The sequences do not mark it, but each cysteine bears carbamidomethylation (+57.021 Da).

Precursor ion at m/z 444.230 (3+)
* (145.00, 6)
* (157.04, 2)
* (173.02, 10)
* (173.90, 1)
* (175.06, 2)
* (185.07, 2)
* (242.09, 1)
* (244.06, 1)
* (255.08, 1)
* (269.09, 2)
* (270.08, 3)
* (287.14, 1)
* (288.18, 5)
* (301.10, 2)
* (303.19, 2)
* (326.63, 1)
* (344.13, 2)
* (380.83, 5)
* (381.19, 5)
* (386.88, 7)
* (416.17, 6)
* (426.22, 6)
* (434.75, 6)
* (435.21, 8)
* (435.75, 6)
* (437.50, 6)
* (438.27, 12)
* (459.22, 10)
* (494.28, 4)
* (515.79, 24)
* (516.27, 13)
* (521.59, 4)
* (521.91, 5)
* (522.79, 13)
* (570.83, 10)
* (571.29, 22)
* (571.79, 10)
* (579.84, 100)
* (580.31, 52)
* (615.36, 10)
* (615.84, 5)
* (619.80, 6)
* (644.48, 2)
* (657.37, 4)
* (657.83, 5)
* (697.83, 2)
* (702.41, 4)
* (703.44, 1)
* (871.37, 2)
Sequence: TAQITHDFEIR
Posterior probability: 99%
Calculated monoisotopic mass: 1329.6677 Da
Matched intensity: 46%
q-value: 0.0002
From protein: Peroxiredoxin (BAE27_14715, A0A1E7YJ65)
Location: 128-138
Taxon: Acidithiobacillus caldus
Measured neutral mass: 1329.668 Da
Order taken from the database: T5-E9, I10-R11
Explained peaks: b2 (173.02), y2 (288.18), precursor-H2O³⁺ (438.27), y7²⁺ (459.22), y8²⁺ (515.79), y9-NH3²⁺ or y9-H2O²⁺ (571.29), y9²⁺ (579.84), y10²⁺ (615.36)

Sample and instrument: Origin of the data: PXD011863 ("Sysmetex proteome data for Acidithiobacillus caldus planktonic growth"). This one is from Acidithiobacillus caldus. Conditions of this sample: material: planktonic cells. The proteins were cleaved with trypsin. Recorded on LTQ Orbitrap Elite. Fragment masses are of low resolution, good to about 0.5 m/z.